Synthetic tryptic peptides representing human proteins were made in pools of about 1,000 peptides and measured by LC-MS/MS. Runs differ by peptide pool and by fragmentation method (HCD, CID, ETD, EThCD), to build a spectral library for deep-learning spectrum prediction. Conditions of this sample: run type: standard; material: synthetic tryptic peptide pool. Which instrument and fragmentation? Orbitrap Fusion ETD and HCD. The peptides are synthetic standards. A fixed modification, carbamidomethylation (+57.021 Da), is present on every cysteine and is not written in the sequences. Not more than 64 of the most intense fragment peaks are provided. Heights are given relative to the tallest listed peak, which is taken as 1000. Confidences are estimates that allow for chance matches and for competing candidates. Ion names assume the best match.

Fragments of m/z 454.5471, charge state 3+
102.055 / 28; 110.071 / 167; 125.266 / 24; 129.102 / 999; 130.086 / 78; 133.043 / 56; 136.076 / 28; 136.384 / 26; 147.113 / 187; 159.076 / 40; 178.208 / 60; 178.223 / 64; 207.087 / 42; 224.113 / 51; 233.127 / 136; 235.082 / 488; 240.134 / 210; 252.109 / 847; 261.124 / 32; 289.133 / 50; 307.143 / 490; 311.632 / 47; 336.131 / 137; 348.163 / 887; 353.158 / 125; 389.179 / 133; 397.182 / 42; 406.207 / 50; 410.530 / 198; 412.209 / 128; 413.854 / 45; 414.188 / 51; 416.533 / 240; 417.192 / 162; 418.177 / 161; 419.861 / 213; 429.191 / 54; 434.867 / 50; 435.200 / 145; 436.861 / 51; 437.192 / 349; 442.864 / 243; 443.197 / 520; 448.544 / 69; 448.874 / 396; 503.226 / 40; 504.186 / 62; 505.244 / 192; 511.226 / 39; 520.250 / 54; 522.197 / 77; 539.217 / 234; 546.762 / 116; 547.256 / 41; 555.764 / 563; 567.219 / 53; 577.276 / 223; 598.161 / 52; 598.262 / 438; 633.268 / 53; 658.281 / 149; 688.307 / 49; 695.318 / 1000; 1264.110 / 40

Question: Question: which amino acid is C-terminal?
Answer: K = lysine.

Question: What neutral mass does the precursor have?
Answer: From (m/z − 1.00728) × 3 we get 1360.619 Da.

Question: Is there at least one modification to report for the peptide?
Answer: None.

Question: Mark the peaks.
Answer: y1 (147.11) | y2 (307.14) | y3 (435.20) | y4 (598.26) | y5 (695.32) | y5^2+ (348.16) | y6^2+ (412.21) | y8^2+ (505.24) | y9^2+ (555.76) | y10^3+ (416.53) | b2 (252.11) | b3 (353.16) | b5 (539.22) | y1-H2O (129.10) | y1-NH3 (130.09) | y2-H2O (289.13) | y3-H2O (417.19) | y3-NH3 (418.18) | y9-H2O^2+ (546.76) | y9-NH3^2+ (547.26) | b2-NH3 (235.08) | b3-NH3 (336.13) | b5-NH3 (522.20) | a2 (224.11) | a5 (511.23) | parent-H2O^3+ (448.54) | parent-NH3^3+ (448.87) | int TG (159.08) | int PY-CO (233.13) | int PY (261.12) | int PYQ (389.18) | Imm-E (102.06) | Imm-H (110.07) | Imm-C(cam) (133.04) | Imm-Y (136.08)

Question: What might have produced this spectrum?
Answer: NHTGEKPYQCK (99%)